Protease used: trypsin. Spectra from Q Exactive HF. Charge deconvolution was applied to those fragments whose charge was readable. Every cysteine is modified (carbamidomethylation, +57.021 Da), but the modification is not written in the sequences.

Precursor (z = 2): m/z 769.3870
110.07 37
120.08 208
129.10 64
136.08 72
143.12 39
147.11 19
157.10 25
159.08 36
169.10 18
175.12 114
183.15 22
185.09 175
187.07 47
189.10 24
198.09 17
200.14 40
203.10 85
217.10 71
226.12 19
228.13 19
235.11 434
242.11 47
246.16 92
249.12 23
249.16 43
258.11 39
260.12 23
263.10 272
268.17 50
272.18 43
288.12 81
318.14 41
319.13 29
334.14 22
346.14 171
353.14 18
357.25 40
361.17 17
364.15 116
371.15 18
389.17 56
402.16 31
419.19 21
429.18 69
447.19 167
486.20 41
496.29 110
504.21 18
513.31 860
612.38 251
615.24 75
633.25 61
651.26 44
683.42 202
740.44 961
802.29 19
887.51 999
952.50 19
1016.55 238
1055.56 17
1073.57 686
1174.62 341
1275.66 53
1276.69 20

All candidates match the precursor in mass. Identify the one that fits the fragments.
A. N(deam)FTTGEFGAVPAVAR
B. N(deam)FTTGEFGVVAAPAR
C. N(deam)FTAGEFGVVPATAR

Candidate A. For the b and y ions, the match counts are 14 for A, 12 for B and 6 for C.

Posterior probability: 99%
Fragment matches: 120.08 immonium F | 159.08 int TG | 169.10 int PA | 175.12 y1 | 185.09 int TT-18 | 187.07 int GE | 203.10 int TT | 228.13 int GAV | 235.11 a2 | 242.11 int TTG-18 | 246.16 y2 | 249.12 int FT | 260.12 int TTG | 263.10 b2 | 268.17 int AVP | 288.12 int TGE | 334.14 int GEF | 346.14 b3-18 | 364.15 b3 | 389.17 int TTGE | 447.19 b4-18 | 496.29 y5-17 | 504.21 b5-18 | 513.31 y5 | 612.38 y6 | 633.25 b6-18 | 651.26 b6 | 683.42 y7 | 740.44 y8 | 887.51 y9 | 1016.55 y10 | 1055.56 y11-18 | 1073.57 y11 | 1174.62 y12 | 1275.66 y13